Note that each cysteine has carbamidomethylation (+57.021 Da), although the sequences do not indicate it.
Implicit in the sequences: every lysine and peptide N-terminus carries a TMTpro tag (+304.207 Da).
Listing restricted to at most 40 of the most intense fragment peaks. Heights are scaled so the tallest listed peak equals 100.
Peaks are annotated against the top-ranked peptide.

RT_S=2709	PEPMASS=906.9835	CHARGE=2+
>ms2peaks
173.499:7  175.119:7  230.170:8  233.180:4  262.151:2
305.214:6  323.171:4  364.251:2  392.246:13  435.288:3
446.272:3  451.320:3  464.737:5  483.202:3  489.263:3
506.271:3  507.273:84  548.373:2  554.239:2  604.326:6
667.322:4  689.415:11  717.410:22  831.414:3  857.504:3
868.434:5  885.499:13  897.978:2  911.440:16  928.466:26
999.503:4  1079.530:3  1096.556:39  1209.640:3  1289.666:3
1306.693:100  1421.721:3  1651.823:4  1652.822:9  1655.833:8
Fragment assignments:
* 175.12 = y1 +R
* 262.15 = y2 +S
* 446.27 = y4 +AL
* 831.41 = y7 +PQC
* 928.47 = y8 +P
* 464.74 = y8++
* 999.50 = y9 +A
* 1096.56 = y10 +P
* 1209.64 = y11 +L
* 1306.69 = y12 +P
* 1421.72 = y13 +D
* 392.25 = b1 +S
* 507.27 = b2 +D
* 604.33 = b3 +P
* 717.41 = b4 +L
* 885.50 = b6 +PA
* 911.44 = y8-NH3
* 1079.53 = y10-NH3
* 1289.67 = y12-NH3
* 489.26 = b2-H2O
* 364.25 = a1
* 689.42 = a4
* 857.50 = a6
* 897.98 = parent-H2O++
* 323.17 = internal-PPQ
* 483.20 = internal-PPQC
* 554.24 = internal-PPQCA
* 667.32 = internal-PPQCAL
* 305.21 = whole tag
Top candidate: SDPLPAPPQCALSR - 0.99
Chemical formula: C72[13C]7H130N20[15N]2O24S
Theoretical neutral mass: 1811.9525 Da
Error: -0.0 ppm
Bonds covered: 10 of 13
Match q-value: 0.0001
Observed mass: 1811.952 Da

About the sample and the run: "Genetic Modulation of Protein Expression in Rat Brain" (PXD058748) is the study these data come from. Source organism: Rattus norvegicus. Sample details: material: whole brain. Enzyme used for proteolysis: trypsin. Acquisition: HCD on Orbitrap Fusion.